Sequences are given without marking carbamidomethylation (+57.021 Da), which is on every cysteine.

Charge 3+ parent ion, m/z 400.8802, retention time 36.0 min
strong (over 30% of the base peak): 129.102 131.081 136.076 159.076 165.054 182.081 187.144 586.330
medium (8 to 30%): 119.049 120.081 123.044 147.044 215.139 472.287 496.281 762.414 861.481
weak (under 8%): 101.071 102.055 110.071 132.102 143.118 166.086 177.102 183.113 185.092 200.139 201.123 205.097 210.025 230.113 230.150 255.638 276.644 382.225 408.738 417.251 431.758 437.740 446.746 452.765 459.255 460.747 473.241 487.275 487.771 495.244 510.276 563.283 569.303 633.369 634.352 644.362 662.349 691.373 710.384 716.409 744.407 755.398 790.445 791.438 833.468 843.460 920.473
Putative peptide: SAAKTKGFEVY
Match probability: 99%
Not ruled out: none in contention
Modified residues: none
Monoisotopic mass: 1199.6186 Da
Precursor mass error: +0.1 ppm
Share of listed intensity explained: 45%
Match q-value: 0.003
Species: Homo sapiens
Measured neutral mass: 1199.619 Da
Explained peaks: 182.08 [y1] | 159.08 [b2] | 230.11 [b3] | 459.26 [b5] | 644.36 [b7] | 791.44 [b8] | 920.47 [b9] | 460.75 [b9^2] | 510.28 [b10^2] | 131.08 [a2] | 177.10 [internal GF-CO] | 200.14 [internal AK] | 205.10 [internal GF] | 230.15 [internal KT] | 102.06 [imm(E)] | 120.08 [imm(F)] | 136.08 [imm(Y)]

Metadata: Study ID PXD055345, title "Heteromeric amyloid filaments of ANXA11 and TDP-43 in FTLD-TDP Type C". Sample source (organism): Homo sapiens. Sample conditions: material: prefrontal cortex, sarkosyl-insoluble filament extract; clinical group: FTLD-TDP type C; extract: sarkosyl-insoluble, chymotrypsin digest; fraction: 2. The protease used was chymotrypsin. Mass spectrometer: Q Exactive Plus. Fragmentation method: HCD.